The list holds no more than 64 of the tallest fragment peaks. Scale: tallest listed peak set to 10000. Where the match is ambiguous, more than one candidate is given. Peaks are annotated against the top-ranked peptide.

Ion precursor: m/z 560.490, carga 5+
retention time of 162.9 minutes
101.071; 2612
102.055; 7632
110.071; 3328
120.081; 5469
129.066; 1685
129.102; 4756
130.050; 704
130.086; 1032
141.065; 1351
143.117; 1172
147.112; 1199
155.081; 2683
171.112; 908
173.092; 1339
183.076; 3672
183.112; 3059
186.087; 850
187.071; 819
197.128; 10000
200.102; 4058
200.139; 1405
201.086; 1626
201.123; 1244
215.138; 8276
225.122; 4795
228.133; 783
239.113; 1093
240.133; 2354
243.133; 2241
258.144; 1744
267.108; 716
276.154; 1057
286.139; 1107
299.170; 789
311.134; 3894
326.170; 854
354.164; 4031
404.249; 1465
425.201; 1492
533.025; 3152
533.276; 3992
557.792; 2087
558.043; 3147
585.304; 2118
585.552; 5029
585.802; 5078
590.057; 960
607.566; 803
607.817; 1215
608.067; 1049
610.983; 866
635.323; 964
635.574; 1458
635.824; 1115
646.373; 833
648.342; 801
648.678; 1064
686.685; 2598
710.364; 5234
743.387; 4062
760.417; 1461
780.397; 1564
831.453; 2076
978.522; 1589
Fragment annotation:
immonium Q	101.071
a1+	102.055
immonium H	110.071
immonium F	120.081
y1-H2O+	129.102
y1-NH3+	130.086
int. VA-CO	143.117
y1+	147.112
int. VA	171.112
int. EA-CO	173.092
int. EA-H2O	183.076
int. AN	186.087
int. AD	187.071
int. AQ	200.102
int. QV-CO	200.139
int. EA	201.086
a2+	215.138
b2-H2O+	225.122
int. QV	228.133
int. TH	239.113
b2+	243.133
y2-H2O+	258.144
int. HE	267.108
y2+	276.154
int. VAD	286.139
int. AQV	299.170
b3-H2O+	354.164
y3+	404.249
b4-H2O+	425.201
y5+	646.373
y16+++	648.342
y16+++ iso1	648.678
y17+++	686.685
y18+++	710.364
y19+++	743.387
y6+	760.417
y7+	831.453
y8+	978.522
Top hit: ELEAQVADLTHEKDQLFANLEKEK - 0.99
Modifications: none | Formula: C122H196N32O43 | Monoisotopic mass: 2797.4134 Da | Organism: Brugia malayi | Precursor neutral mass: 2797.414 Da | Order taken from the database: E1-L2, E3-Q5, L9-L16, L20-E21

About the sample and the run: Sample origin: Brugia malayi. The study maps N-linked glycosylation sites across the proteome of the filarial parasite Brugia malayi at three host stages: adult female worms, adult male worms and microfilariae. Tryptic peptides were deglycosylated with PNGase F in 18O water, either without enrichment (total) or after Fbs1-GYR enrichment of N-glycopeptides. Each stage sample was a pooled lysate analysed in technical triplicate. Sample conditions: material: whole worms; time: adult male; treatment: PNGase F deglycosylation in 18O water; extract: total tryptic peptides (no enrichment). Protein digestion was performed with trypsin. Instrument = Q Exactive.